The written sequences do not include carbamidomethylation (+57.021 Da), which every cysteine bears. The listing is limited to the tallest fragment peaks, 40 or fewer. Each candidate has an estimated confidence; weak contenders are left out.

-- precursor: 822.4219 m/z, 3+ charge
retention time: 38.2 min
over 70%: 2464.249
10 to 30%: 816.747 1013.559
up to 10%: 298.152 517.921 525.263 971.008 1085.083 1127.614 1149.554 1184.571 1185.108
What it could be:
  PAENLEEQGLEKNPNLELAQTK (60%)
  something unlisted (40%)
Precursor neutral mass: 2464.244 Da
Fragment assignments:
b5 525.26
precursor-17^3 816.75
y17^2 971.01
y9 1013.56
y10 1127.61

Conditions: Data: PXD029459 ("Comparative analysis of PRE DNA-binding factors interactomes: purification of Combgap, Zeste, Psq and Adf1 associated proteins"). Sample organism: Drosophila melanogaster. Sample conditions: strain: S2 cells; material: nuclear extract; extract: immunoprecipitation eluate. Protein cleavage by trypsin. MS/MS acquired on Orbitrap Fusion Lumos.